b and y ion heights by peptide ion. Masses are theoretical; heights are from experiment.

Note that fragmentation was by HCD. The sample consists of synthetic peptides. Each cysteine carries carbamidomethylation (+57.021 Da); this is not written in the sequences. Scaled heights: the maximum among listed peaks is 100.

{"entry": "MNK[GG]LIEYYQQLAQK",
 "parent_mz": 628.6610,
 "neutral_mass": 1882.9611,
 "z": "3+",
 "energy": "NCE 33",
 "peaks": {"147.113": [47, "y1"], "246.091": [13, "b2"], "275.171": [23, "y2"], "346.208": [74, "y3"], "439.740": [7, "y7 2+"], "459.293": [60, "y4"], "488.229": [38, "b3"], "587.351": [77, "y5"], "601.313": [50, "b4"], "714.397": [35, "b5"], "715.410": [100, "y6"], "843.439": [70, "b6"], "878.473": [99, "y7"], "1006.503": [54, "b7"], "1041.536": [47, "y8"], "1169.566": [11, "b8"], "1170.579": [31, "y9"]}}

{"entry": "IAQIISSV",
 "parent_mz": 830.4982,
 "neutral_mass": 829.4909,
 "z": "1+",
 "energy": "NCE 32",
 "peaks": {"185.128": [7, "b2"], "205.118": [2, "y2"], "292.150": [3, "y3"], "313.187": [100, "b3"], "405.234": [1, "y4"], "426.271": [36, "b4"], "539.355": [4, "b5"]}}

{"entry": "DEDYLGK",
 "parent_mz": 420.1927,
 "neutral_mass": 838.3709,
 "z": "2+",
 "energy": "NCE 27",
 "peaks": {"147.113": [9, "y1"], "204.134": [76, "y2"], "245.077": [32, "b2"], "317.218": [29, "y3"], "360.104": [17, "b3"], "480.282": [29, "y4"], "523.167": [3, "b4"], "595.309": [100, "y5"], "724.351": [6, "y6"]}}

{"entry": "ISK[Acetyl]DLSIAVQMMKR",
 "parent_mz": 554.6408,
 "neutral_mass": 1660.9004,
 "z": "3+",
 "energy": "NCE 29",
 "peaks": {"175.119": [4, "y1"], "201.123": [11, "b2"], "303.214": [3, "y2"], "347.180": [3, "y5 2+"], "371.229": [1, "b3"], "396.715": [5, "y6 2+"], "432.233": [5, "y7 2+"], "434.254": [4, "y3"], "486.256": [7, "b4"], "488.775": [4, "y8 2+"], "532.291": [10, "y9 2+"], "565.295": [11, "y4"], "588.833": [11, "y10 2+"], "599.340": [2, "b5"], "646.347": [35, "y11 2+"], "686.372": [3, "b6"], "693.353": [21, "y5"], "731.399": [38, "y12 2+"], "774.915": [100, "y13 2+"], "792.422": [15, "y6"], "863.459": [22, "y7"], "870.493": [2, "b8"], "976.543": [7, "y8"], "1063.575": [12, "y9"], "1176.659": [4, "y10"], "1291.686": [6, "y11"]}}

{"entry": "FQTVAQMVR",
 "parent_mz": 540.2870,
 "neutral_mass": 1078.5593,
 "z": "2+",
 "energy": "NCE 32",
 "peaks": {"175.119": [8, "y1"], "274.187": [3, "y2"], "276.134": [27, "b2"], "377.182": [5, "b3"], "405.228": [6, "y3"], "533.286": [11, "y4"], "604.324": [40, "y5"], "703.392": [25, "y6"], "804.440": [100, "y7"], "932.498": [3, "y8"]}}

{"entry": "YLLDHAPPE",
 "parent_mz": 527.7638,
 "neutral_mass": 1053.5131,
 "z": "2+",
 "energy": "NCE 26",
 "peaks": {"245.113": [74, "y2"], "277.155": [56, "b2"], "342.166": [99, "y3"], "357.184": [3, "b6 2+"], "405.711": [12, "b7 2+"], "413.203": [7, "y4"], "454.237": [7, "b8 2+"], "642.325": [6, "b5"], "665.289": [17, "y6"], "713.362": [45, "b6"], "778.373": [100, "y7"], "810.414": [42, "b7"], "891.457": [18, "y8"]}}

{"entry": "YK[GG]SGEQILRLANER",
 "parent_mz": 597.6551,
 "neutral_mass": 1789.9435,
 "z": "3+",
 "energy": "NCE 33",
 "peaks": {"136.074": [12, "imm Y"], "175.119": [4, "y1"], "406.208": [3, "b2"], "489.242": [1, "y4"], "493.241": [1, "b3"], "556.830": [4, "y9 2+"], "602.326": [2, "y5"], "649.862": [15, "y11 2+"], "693.378": [100, "y12 2+"], "814.447": [15, "y13 2+"]}}

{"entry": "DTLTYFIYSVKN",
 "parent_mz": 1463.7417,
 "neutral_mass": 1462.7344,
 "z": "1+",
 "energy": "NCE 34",
 "peaks": {"217.082": [17, "b2"], "261.156": [76, "y2"], "330.166": [17, "b3"], "360.224": [11, "y3"], "431.214": [70, "b4"], "447.256": [33, "y4"], "594.277": [43, "b5"], "610.320": [54, "y5"], "741.345": [100, "b6"], "854.429": [31, "b7"], "870.472": [17, "y7"], "1017.493": [6, "b8"]}}

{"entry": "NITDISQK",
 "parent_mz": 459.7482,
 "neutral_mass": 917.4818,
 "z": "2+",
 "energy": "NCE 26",
 "peaks": {"147.113": [2, "y1"], "228.134": [19, "b2"], "275.171": [3, "y2"], "329.182": [2, "b3"], "346.185": [2, "y6 2+"], "362.203": [12, "y3"], "402.727": [2, "y7 2+"], "444.209": [1, "b4"], "475.287": [12, "y4"], "590.314": [12, "y5"], "691.362": [100, "y6"], "804.446": [2, "y7"]}}

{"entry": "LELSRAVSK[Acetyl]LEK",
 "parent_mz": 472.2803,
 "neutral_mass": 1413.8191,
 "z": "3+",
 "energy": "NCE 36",
 "peaks": {"147.113": [48, "y1"], "243.134": [36, "b2"], "276.155": [24, "y2"], "389.239": [17, "y3"], "530.311": [22, "y9 2+"], "559.345": [3, "y4"], "586.854": [100, "y10 2+"], "646.377": [17, "y5"], "651.375": [64, "y11 2+"], "745.445": [3, "y6"], "816.483": [7, "y7"], "1026.594": [33, "b9"]}}